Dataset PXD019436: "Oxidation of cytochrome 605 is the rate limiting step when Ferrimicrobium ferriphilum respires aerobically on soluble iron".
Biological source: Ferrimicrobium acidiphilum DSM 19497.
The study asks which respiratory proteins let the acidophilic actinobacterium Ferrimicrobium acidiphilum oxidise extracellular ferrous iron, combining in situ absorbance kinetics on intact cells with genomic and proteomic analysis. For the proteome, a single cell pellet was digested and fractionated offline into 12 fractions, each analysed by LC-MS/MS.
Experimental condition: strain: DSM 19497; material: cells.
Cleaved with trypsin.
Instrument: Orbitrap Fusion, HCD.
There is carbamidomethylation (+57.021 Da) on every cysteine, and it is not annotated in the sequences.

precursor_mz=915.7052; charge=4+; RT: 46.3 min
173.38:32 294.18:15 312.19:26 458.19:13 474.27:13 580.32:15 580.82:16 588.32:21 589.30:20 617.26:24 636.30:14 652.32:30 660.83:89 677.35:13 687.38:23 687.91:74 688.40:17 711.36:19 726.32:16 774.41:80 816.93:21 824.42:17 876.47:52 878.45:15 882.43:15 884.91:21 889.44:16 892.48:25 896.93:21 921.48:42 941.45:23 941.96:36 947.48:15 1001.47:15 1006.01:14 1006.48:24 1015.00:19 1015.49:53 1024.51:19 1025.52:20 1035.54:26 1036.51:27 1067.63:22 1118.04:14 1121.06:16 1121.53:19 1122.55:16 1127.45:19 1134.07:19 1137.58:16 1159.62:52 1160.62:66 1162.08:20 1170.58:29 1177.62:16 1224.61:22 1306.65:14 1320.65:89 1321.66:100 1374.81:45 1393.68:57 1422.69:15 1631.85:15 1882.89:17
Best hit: VKGGTAYFAEGPGASPN[Deamidated]YIFPLTPSTNFSVDNLAR (prob. 0.85) / another sequence or form (prob. 0.15)
Mods: deamidation on N17
Chemical formula: C167H247N41O52
Theoretical neutral mass: 3658.7944 Da
Precursor mass error: -0.7 ppm
Bond coverage: 15 of 34
Protein: Periplasmic oligopeptide-binding protein (oppA, A0A0D8FXN5)
Measured neutral mass: 3658.792 Da
Stretches of unproven order: V1-Y7, A9-E10, G11-A14, P16-Y18, P21-L22, P24-T26, D31-R35
Annotated peaks:
* 294.18 = internal PLT-H2O
* 312.19 = internal PLT
* 588.32 = y5
* 652.32 = y12-NH3^2+
* 660.83 = y12^2+
* 677.35 = b7
* 687.38 = y6
* 711.36 = y13^2+
* 774.41 = y7
* 824.42 = b8
* 878.45 = b9-NH3
* 884.91 = b18^2+
* 921.48 = y8
* 941.45 = b19^2+
* 1006.48 = b10-H2O
* 1015.00 = b20^2+
* 1024.51 = b10
* 1025.52 = b10 M+1
* 1035.54 = y9
* 1134.07 = y20^2+
* 1162.08 = b23-NH3^2+
* 1170.58 = b23^2+
* 1306.65 = b14
* 1320.65 = y12
* 1321.66 = y12 M+1
* 1393.68 = b15
* 1631.85 = y15